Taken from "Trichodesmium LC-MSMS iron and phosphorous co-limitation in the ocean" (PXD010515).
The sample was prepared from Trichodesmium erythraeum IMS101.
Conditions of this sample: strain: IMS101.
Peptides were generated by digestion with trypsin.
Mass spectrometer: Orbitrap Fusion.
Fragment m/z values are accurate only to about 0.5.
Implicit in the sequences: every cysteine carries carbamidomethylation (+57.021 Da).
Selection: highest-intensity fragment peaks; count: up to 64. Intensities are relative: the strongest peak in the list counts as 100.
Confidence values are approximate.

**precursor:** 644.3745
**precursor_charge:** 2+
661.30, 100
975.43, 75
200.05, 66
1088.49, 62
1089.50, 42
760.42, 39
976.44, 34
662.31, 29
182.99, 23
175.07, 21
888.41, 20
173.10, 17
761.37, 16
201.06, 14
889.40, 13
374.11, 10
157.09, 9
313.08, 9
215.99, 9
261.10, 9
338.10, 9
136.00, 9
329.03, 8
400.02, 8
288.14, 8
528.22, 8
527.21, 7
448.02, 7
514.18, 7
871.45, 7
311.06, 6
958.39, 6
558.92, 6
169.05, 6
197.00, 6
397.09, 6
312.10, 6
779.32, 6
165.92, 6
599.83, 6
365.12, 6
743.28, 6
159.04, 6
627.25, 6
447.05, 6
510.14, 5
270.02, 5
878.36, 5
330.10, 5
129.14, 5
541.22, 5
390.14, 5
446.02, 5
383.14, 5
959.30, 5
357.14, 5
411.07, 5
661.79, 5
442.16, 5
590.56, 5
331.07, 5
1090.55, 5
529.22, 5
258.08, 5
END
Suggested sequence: AQLSQVPYLLR (prob. 99%)
Modifications: none; Precursor mass error: -0.2 ppm; Bond coverage: 7 of 10; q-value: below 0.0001; Source protein: Uroporphyrinogen decarboxylase (hemE, Q114U6); Species: Trichodesmium erythraeum; Residues the ladder does not order: A1-Q2, P7-L9
Ions assigned: [(136.00, "imm(Y)"), (157.09, "y1-H2O"), (175.07, "y1"), (182.99, "b2-NH3"), (200.05, "b2"), (270.02, "y2-H2O"), (288.14, "y2"), (313.08, "b3"), (400.02, "b4"), (510.14, "b5-H2O"), (528.22, "b5"), (627.25, "b6"), (661.30, "y5"), (743.28, "y6-NH3"), (760.42, "y6"), (761.37, "y6 13C"), (871.45, "y7-NH3"), (888.41, "y7"), (889.40, "y7 13C"), (958.39, "y8-NH3"), (975.43, "y8"), (976.44, "y8 13C"), (1088.49, "y9"), (1089.50, "y9 13C")]